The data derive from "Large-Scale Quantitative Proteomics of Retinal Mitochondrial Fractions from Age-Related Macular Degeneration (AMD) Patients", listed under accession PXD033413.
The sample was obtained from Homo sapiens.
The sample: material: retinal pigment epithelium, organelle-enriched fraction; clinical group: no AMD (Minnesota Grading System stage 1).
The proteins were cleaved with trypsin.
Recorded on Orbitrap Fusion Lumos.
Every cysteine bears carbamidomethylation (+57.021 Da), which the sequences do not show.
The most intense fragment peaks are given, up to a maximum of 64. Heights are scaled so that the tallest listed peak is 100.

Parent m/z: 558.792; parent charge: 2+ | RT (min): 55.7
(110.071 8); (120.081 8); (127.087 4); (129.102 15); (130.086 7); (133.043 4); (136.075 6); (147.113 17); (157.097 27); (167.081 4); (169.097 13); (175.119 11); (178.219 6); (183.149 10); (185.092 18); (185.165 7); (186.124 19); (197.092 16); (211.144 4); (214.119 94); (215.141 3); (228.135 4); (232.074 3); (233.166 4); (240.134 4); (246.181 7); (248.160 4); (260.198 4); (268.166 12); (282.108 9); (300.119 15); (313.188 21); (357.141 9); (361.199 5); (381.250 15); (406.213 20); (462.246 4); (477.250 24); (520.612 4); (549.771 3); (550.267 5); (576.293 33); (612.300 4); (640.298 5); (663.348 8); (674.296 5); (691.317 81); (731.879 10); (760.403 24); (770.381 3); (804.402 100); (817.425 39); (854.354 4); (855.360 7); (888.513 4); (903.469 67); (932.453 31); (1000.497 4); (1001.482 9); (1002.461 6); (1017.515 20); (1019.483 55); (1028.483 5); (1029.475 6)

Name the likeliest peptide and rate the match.
VNVIDNTWR - firm

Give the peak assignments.
175.119: y1; 186.124: a2; 197.092: b2-NH3; 214.119: b2; 313.188: b3; 361.199: y2; 462.246: y3; 576.293: y4; 674.296: y5-NH3; 691.317: y5; 804.402: y6; 903.469: y7; 1000.497: y8-NH3; 1017.515: y8

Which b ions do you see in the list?
b2 and b3.

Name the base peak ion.
The identity of the m/z 804.402 peak is y6: the last 6 residues (IDNTWR), charge 1+.

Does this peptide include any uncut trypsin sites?
Missed sites: 0.